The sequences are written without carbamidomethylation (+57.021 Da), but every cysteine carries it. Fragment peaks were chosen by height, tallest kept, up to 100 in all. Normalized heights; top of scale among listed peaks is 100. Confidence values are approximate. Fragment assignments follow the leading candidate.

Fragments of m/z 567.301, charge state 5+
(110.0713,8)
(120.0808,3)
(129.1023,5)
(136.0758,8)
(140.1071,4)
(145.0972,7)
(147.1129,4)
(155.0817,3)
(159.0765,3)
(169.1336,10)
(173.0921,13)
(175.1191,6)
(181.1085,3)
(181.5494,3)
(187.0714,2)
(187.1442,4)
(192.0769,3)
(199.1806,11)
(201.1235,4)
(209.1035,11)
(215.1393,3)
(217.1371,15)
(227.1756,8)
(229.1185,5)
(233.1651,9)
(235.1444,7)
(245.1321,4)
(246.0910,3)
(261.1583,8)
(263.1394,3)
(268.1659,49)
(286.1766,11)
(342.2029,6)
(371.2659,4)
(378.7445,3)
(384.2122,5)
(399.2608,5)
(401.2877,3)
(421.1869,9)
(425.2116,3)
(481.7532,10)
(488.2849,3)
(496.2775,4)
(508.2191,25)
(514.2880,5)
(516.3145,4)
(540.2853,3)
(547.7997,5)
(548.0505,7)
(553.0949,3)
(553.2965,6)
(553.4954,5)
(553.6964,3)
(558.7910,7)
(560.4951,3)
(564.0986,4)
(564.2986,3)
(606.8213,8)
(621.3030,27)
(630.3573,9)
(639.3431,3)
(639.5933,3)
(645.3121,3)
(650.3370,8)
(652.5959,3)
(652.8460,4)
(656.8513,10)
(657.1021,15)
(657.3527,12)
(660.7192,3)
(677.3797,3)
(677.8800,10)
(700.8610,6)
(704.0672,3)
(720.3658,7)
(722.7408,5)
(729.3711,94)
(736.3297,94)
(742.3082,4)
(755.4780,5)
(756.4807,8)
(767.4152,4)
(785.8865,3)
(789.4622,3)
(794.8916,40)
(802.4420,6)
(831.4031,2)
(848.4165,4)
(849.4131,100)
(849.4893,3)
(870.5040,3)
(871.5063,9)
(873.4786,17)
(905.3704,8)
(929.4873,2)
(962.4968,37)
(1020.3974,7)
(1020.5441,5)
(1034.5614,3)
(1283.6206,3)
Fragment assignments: 209.1035 b(2); 630.3573 y(5); 110.0713 Imm-H; 175.1191 y(1); 553.2965 y(23) 5+ M+1; 384.2122 y(6) 2+; 553.4954 y(23) 5+ M+2; 767.4152 y(6); 516.3145 y(4); 181.1085 a(2); 553.6964 y(23) 5+ M+3; 677.3797 y(16) 3+; 645.3121 b(6); 401.2877 y(3); 553.0949 y(23) 5+; 540.2853 y(9) 2+
Best hit: AHAHLDTGRREPWLLPSQHNDIIR
Posterior probability: 0.90
Modifications: none; Chemical formula: C124H194N42O35; Monoisotopic mass: 2831.4692 Da; Protein's organism: Homo sapiens; Measured neutral mass: 2831.469 Da; Residues whose order the peaks leave open: A3-D6, T7-G8, R9-L15, P16-Q18
Further peaks fit a co-eluting peptide: ATILDLSCNK/2 at m/z 567.79, with 147.1129 y(1); 173.0921 b(2); 261.1583 y(2); 286.1766 b(3); 399.2608 b(4); 421.1869 y(3); 508.2191 y(4); 514.2880 b(5); 621.3030 y(5); 736.3297 y(6); 849.4131 y(7); 962.4968 y(8)

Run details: The study's record names Escherichia coli and Homo sapiens. Conditions of this sample: strain: A549; material: cells; treatment: 4% formaldehyde fixation; dose: 1 mM labeling reagent; time: 30 min labeling; medium: Ham's F-12K with 10% FBS. Digestion of the proteins employed trypsin. Recorded with HCD fragmentation (instrument: Orbitrap Eclipse).